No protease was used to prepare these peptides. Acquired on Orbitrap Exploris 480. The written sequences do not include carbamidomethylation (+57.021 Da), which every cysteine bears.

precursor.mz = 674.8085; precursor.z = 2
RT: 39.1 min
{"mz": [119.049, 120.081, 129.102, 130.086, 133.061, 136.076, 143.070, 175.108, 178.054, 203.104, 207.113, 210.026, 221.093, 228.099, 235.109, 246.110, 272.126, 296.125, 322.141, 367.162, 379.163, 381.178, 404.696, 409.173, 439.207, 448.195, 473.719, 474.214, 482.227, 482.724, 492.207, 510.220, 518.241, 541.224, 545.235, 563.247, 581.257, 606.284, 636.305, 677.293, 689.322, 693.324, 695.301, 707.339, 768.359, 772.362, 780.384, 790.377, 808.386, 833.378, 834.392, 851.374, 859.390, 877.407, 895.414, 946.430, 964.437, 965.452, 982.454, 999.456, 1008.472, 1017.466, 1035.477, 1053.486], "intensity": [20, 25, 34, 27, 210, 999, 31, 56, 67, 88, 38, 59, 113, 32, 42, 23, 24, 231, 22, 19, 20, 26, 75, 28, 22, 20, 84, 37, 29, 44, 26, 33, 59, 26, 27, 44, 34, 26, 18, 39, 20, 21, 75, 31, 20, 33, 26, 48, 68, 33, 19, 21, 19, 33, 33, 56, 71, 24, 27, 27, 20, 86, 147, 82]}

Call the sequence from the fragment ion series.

Neutral mass 1347.602 Da (precursor m/z 674.8085, 2+).

y series, read from the C-terminus, beginning at water plus a proton (19.018):
y ion 133.061: +114.043 = tentatively N, or G + G
y ion 296.125: +163.064 = Y
y ion 367.162: +71.037 = A
y ion 541.224: +174.062 = tentatively S + S
y ion 768.359: +227.135 = a gap that may be A + R, or L/I + N, or Q + V (this step gives no order)
From: last y ion; to: whole peptide (MH+); difference: 580.25 = an open gap

With a proton (1.007) as the starting point, the b ladder from the N-terminus reads:
b2 203.104: +202.097 = a gap that may be A + M, or T + T (this step gives no order)
b ion 510.220: +307.116 = a gap that may be C(+57.02) + F (this step gives no order)
b ion 581.257: +71.037 = A
b ion 695.301: +114.044 = tentatively N, or G + G
b ion 808.386: +113.085 = L/I
b ion 895.414: +87.028 = S
b ion 982.454: +87.040 = S
b ion 1053.486: +71.032 = A
Final b -> MH+ less water: 277.11 = a gap that may be N + Y (this step gives no order)

Combined: [gap 202.097][gap 307.116]A[gap 114.044]LSSAY[gap 114.043]. These steps give only the mass of each gap. L is written for L/I.

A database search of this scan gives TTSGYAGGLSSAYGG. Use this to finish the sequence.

The gap of 202.097 is TT, calculated 202.095.
The gap of 307.116 is SGY, calculated 307.117.
The gap of 114.044 is GG, calculated 114.043.
The gap of 114.043 is GG, calculated 114.043.
Total: 1347.594 Da calculated, 1347.602 Da from the precursor.

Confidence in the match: 0.99
Fragment matches: {"133.061": "y2+", "136.076": "immonium Y", "175.108": "a2+", "203.104": "b2+", "207.113": "internal YA-CO", "221.093": "internal GY", "228.099": "internal TSG-H2O", "235.109": "internal YA", "246.110": "internal TSG", "272.126": "b3-H2O+", "296.125": "y3+", "322.141": "internal SAY", "367.162": "y4+", "379.163": "internal SGYA", "409.173": "internal TSGY", "482.227": "a5+", "492.207": "b5-H2O+", "510.220": "b5+", "541.224": "y6+", "563.247": "b6-H2O+", "581.257": "b6+", "636.305": "y7-H2O+", "677.293": "b8-H2O+", "693.324": "y8-H2O+", "695.301": "b8+", "768.359": "y9+", "790.377": "b9-H2O+", "808.386": "b9+", "877.407": "b10-H2O+", "895.414": "b10+", "964.437": "b11-H2O+", "982.454": "b11+", "1035.477": "b12-H2O+", "1053.486": "b12+"}